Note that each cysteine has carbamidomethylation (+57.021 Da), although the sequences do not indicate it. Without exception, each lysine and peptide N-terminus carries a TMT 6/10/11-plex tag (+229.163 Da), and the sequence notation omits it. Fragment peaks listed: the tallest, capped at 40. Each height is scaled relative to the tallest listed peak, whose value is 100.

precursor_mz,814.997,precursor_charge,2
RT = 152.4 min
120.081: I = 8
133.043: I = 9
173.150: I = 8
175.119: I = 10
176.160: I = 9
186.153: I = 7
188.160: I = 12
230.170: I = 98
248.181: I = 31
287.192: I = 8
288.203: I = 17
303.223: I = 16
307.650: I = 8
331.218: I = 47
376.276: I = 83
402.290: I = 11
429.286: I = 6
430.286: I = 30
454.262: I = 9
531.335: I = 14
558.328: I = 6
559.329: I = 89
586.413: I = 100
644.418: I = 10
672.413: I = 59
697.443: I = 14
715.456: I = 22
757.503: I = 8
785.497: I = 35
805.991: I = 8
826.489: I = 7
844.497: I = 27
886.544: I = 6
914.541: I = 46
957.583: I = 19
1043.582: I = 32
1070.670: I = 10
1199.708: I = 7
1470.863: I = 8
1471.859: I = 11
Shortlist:
1. TVELIEEPIK, probability 99%
Modifications: only the fixed ones
Formula: C69[13C]8H131N13[15N]2O22
Matched intensity: 83%
Bond coverage: 8 of 9
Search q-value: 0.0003
Protein: Beta-mannosidase (MANBA, O00462)
Protein positions: 325-334
Precursor neutral mass: 1627.979 Da
Order not fixed by the main ion series: P8-I9
Identified fragments:
ion	m/z
intact tag	230.170
a1	303.223
b1	331.218
y1	376.276
a2	402.290
b2	430.286
a3	531.335
b3	559.329
y3	586.413
a4	644.418
b4	672.413
y4-H2O	697.443
y4	715.456
a5	757.503
b5	785.497
precursor-H2O^2	805.991
y5-H2O	826.489
y5	844.497
a6	886.544
b6	914.541
y6	957.583
b7	1043.582
y7	1070.670
y8	1199.708

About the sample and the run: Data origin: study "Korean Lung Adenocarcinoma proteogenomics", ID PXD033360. The analysed material came from Homo sapiens. Conditions of this sample: material: lung tissue; clinical group: never-smoker lung adenocarcinoma without EGFR or ALK alteration; extract: tryptic peptides, high-pH reversed-phase fraction, global proteome; fraction: 8. Proteins were subjected to digestion with trypsin. Recorded with HCD fragmentation (instrument: Q Exactive).